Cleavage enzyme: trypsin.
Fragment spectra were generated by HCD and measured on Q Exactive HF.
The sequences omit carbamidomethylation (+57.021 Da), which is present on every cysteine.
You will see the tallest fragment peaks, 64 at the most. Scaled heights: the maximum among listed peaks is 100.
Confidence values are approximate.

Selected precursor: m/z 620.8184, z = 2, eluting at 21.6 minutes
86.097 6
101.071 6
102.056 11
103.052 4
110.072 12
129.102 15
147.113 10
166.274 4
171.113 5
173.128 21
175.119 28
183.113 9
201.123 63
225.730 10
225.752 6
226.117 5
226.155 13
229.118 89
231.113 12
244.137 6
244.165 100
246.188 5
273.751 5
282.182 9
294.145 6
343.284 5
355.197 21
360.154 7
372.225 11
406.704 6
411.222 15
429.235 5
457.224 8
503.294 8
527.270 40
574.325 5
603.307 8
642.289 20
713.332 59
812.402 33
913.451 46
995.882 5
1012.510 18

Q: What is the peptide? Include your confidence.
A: VEVTVADSQHR
Probability correct: 99%
Also possible: n/a

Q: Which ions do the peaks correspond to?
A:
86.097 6 unknown
101.071 6 Q immonium
102.056 11 E immonium
103.052 4 unknown
110.072 12 H immonium
129.102 15 unknown
147.113 10 unknown
166.274 4 unknown
171.113 5 int(VA)
173.128 21 unknown
175.119 28 y1
183.113 9 unknown
201.123 63 a2
225.730 10 unknown
225.752 6 unknown
226.117 5 unknown
226.155 13 unknown
229.118 89 b2
231.113 12 unknown
244.137 6 unknown
244.165 100 unknown
246.188 5 unknown
273.751 5 unknown
282.182 9 unknown
294.145 6 unknown
343.284 5 unknown
355.197 21 unknown
360.154 7 unknown
372.225 11 unknown
406.704 6 y7²⁺
411.222 15 b4-H2O
429.235 5 b4
457.224 8 y8²⁺
503.294 8 unknown
527.270 40 y4
574.325 5 unknown
603.307 8 unknown
642.289 20 unknown
713.332 59 y6
812.402 33 y7
913.451 46 y8
995.882 5 unknown
1012.510 18 y9